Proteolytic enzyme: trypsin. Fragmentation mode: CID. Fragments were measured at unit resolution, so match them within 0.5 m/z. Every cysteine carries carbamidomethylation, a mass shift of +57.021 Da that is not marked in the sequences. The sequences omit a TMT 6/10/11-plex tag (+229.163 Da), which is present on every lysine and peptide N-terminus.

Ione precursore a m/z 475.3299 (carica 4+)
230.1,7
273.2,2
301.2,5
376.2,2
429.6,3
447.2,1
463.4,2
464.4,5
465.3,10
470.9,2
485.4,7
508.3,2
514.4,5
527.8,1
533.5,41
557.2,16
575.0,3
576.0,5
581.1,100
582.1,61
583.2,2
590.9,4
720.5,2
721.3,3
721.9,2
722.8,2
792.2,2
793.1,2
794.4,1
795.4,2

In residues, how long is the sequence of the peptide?
9 residues long.

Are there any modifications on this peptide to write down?
Modifications to report: none.

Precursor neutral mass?
That works out to 1897.290 Da: (m/z − 1.00728) × 4.

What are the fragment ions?
y4(2+)	465.3
y8(3+)	533.5
b1 +A	301.2
b5(2+)	485.4
a1	273.2

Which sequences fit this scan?
  APLTKPVKK [99%]

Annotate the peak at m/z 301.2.
The identity of the m/z 301.2 peak is b1: the first residue (A), charge 1+.